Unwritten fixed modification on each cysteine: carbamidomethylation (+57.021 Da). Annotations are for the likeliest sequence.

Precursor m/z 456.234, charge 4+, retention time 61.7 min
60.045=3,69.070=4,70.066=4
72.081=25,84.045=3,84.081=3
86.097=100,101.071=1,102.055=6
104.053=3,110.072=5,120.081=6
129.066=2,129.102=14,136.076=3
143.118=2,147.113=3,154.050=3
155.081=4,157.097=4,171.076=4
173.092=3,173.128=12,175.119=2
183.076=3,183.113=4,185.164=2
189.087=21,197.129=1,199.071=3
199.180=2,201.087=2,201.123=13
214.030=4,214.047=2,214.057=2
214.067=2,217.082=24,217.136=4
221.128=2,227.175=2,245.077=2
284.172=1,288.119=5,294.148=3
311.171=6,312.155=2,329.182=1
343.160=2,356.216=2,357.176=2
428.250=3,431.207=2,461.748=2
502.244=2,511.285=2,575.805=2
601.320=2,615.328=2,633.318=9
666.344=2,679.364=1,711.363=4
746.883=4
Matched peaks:
  147.113 y1
  294.148 y2
  431.207 y3
  502.244 y4
  615.328 y5
  461.748 y8^2
  511.285 y9^2
  575.805 y10^2
  633.318 y11^2
  711.363 y13^2
  746.883 y14^2
  201.123 b2
  129.102 y1-18
  601.320 y11-64^2
  679.364 y13-64^2
  183.113 b2-18
  312.155 b3-18
  173.128 a2
  101.071 int. AG-28
  129.066 int. AG
  157.097 int. GV
  173.092 int. EA-28
  183.076 int. EA-18
  189.087 int. SE-28
  199.071 int. SE-18
  201.087 int. EA
  217.082 int. SE
  245.077 int. DE
  288.119 int. SEA
  343.160 int. AGVD
  357.176 int. EAGV
  60.045 Imm-S
  72.081 Imm-V
  84.045 Imm-E-18
  84.081 Imm-K-17
  86.097 Imm-L/I
  102.055 Imm-E
  104.053 Imm-M
  110.072 Imm-H
Assignment: ISEAGVDEVHAVLAHM[Oxidation]K
Reliability: 99%
Monoisotopic mass: 1820.9091 Da
Matched intensity: 81%
Backbone bonds with an ion: 12 of 16
Source protein: Glucose-6-phosphate isomerase (CNAG_03916, J9VJ43)
Protein positions: 119-135
Species: Cryptococcus neoformans
Precursor neutral mass: 1820.907 Da
Order not fixed by the main ion series: I1-S2, G5-V6, H10-V12

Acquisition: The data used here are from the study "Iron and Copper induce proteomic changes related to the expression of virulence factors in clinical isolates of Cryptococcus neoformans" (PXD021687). Source organism: Cryptococcus neoformans VNI. Sample conditions: strain: clinical isolate 2807 (VNI); material: cytoplasmic protein extract of yeast cells; medium: minimal medium. Digestion was done with trypsin. The spectra were recorded on Q Exactive HF.